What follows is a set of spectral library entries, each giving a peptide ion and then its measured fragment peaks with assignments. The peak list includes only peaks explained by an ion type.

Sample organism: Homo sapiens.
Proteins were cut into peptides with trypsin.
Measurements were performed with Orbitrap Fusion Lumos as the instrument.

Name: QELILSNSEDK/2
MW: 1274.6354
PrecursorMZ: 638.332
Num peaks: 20
129.1028 96 y1-H2O+
130.0868 27 y1-NH3+
147.1129 42 y1+
230.1139 22 a2+
240.0980 28 b2-H2O+
241.0828 13 b2-NH3+
258.1086 27 b2+
262.1396 18 y2+
353.1820 19 b3-H2O+
354.1662 19 b3-NH3+
371.1915 22 b3+
466.2664 15 b4-H2O+
467.2529 10 b4-NH3+
478.2167 16 y4+
592.2604 16 y5+
629.3223 46 p-H2O++
679.2902 59 y6+
792.3755 100 y7+
905.4592 38 y8+
1018.5413 30 y9+
Match confidence: 90%

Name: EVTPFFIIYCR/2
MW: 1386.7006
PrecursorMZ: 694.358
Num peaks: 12
120.0806 36 F immonium
136.0761 12 Y immonium
201.1230 44 a2+
229.1194 23 b2+
392.1964 22 int. PFF
441.1967 17 y3+
554.2766 26 y4+
667.3629 30 y5+
814.4258 49 y6+
961.5015 33 y7+
1058.5472 100 y8+
1159.5917 30 y9+
Match confidence: 99%